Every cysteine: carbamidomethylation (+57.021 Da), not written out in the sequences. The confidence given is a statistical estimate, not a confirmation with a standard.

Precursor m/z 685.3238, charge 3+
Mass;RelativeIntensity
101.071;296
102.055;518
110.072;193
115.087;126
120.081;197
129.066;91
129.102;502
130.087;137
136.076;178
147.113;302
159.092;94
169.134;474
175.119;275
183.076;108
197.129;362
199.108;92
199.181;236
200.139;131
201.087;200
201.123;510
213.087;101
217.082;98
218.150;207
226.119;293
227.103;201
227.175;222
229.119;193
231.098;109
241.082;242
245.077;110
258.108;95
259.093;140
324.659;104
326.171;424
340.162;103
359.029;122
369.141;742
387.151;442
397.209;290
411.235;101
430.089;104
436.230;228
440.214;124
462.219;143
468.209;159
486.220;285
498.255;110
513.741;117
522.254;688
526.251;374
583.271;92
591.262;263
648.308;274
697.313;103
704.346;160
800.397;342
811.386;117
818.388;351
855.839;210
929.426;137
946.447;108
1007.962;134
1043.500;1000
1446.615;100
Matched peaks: imm. Q 101.071 | a1 102.055 | y1-H2O 129.102 | y1-NH3 130.087 | y1 147.113 | internal-VP-CO 169.134 | internal-EA-H2O 183.076 | internal-VP 197.129 | internal-EP-CO 199.108 | y2-H2O 200.139 | internal-EA 201.087 | y2-NH3 201.123 | internal-ED-CO 217.082 | y2 218.150 | internal-PQ 226.119 | internal-EP 227.103 | internal-VE 229.119 | a2 231.098 | b2-H2O 241.082 | internal-ED 245.077 | internal-EQ 258.108 | b2 259.093 | internal-PVE 326.171 | internal-PQN 340.162 | b3-H2O 369.141 | b3 387.151 | internal-PVEA 397.209 | y4 462.219 | b4-H2O 468.209 | b4 486.220 | y9-NH3²⁺ 513.741 | y9²⁺ 522.254 | internal-PVEAE 526.251 | b5 583.271 | y5 591.262 | internal-PQNIED 697.313 | y6 704.346 | b7 811.386 | y7 818.388 | y8-NH3 929.426 | y8 946.447 | y9 1043.500
Suggested sequence: EEQVPVEAEPQNIEDEAK
Posterior probability: 0.99
Next best: n/a
Precursor error: +0.4 ppm; From protein: Aspartyl/asparaginyl beta-hydroxylase (ASPH, Q12797); Precursor neutral mass: 2052.950 Da; Order not fixed by the main ion series: V6-E7, A8-E9, D15-E16

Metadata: The sample was taken from Homo sapiens. Frag. method: HCD.